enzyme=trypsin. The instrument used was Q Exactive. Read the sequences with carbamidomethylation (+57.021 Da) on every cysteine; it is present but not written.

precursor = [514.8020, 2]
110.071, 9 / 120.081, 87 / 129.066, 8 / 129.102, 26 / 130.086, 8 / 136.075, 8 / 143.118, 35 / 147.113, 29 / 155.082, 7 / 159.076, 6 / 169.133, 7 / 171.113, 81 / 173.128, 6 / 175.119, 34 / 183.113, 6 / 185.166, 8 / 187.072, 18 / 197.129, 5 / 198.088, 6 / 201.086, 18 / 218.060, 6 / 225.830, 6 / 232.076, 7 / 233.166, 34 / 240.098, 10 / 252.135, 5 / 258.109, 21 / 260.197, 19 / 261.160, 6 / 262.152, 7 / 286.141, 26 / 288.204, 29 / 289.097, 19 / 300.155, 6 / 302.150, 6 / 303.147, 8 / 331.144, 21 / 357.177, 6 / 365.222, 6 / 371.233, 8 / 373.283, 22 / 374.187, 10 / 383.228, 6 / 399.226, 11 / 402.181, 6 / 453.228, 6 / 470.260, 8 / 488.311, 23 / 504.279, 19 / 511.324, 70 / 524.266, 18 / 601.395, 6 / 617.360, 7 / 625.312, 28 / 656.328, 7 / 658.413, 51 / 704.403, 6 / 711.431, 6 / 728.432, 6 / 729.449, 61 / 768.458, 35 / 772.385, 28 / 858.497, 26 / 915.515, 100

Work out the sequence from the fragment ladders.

Neutral precursor mass: 1027.589 Da, from m/z 514.8020 at charge 2+.

y series, C-terminal end first, starting from the mass of water plus a proton (19.018):
y1 147.113: +128.095 = K
y2 260.197: +113.084 = L/I
y3 373.283: +113.086 = L/I
y4 488.311: +115.028 = D
y5 601.395: +113.084 = L/I
y6 658.413: +57.018 = G
y7 729.449: +71.036 = A
y8 858.497: +129.048 = E
y9 915.515: +57.018 = G
Taking the last y ion from MH+ leaves 113.08 = L/I

Starting from a proton (1.007), the b series reads from the N-terminus:
b2 171.113: +170.106 = a gap, perhaps A + V, or G + L/I
b3 300.155: +129.042 = E
b? 656.328: +356.173 = an unassigned stretch
The whole peptide (MH+ - H2O) lies 354.26 above the last b ion, matching an unassigned stretch

The match is LGEAGLDLLK (calculated mass 1027.591 Da). The steps do not tell L from I, so the letters chosen there are not shown by the ladders.

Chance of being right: 99%
Interpreted peaks: 147.113 [y1], 260.197 [y2], 373.283 [y3], 488.311 [y4], 601.395 [y5], 658.413 [y6], 729.449 [y7], 365.222 [y7++], 858.497 [y8], 915.515 [y9], 171.113 [b2], 300.155 [b3], 656.328 [b7], 129.102 [y1-H2O], 130.086 [y1-NH3], 711.431 [y7-H2O], 143.118 [a2], 240.098 [internal-GEA-H2O], 258.109 [internal-GEA], 286.141 [internal-GLD], 357.177 [internal-AGLD], 399.226 [internal-GLDL]